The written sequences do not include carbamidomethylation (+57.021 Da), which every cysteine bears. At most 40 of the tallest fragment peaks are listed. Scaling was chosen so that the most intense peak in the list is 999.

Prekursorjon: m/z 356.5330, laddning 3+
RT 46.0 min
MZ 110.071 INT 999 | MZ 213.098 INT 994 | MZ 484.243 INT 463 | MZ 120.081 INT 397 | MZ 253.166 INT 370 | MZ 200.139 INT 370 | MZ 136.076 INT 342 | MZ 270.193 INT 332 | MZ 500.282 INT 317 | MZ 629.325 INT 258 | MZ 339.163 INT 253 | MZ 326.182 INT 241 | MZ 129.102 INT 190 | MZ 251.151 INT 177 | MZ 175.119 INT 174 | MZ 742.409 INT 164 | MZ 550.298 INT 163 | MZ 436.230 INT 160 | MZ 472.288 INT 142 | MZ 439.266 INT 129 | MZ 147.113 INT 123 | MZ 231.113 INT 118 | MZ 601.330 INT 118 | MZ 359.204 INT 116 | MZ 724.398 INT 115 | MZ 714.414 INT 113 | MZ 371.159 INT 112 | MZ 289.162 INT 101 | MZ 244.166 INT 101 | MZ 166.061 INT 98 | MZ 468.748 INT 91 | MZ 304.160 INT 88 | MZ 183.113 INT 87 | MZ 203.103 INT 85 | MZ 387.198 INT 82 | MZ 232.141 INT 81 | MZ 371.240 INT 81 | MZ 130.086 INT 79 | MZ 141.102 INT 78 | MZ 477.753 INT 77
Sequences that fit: {"IRTEELIHG": "99%"}
Theoretical neutral mass: 1066.5771 Da
Precursor error: +0.1 ppm
Share of listed intensity explained: 58%
Bonds covered: 7 of 8
Residues whose order the peaks leave open: H8-G9
Assigned peaks:
  110.071 immonium H
  213.098 y2
  251.151 IH internal
  253.166 b2-17
  270.193 b2
  326.182 y3
  371.240 b3
  387.198 RTE internal
  439.266 y4
  468.748 y8-18(2+)
  472.288 a4
  477.753 y8(2+)
  500.282 b4
  550.298 y5-18
  601.330 a5
  629.325 b5
  714.414 a6
  724.398 b6-18
  742.409 b6

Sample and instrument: Enzymatic digestion was performed using trypsin. Acquired on Orbitrap Exploris 480 with HCD.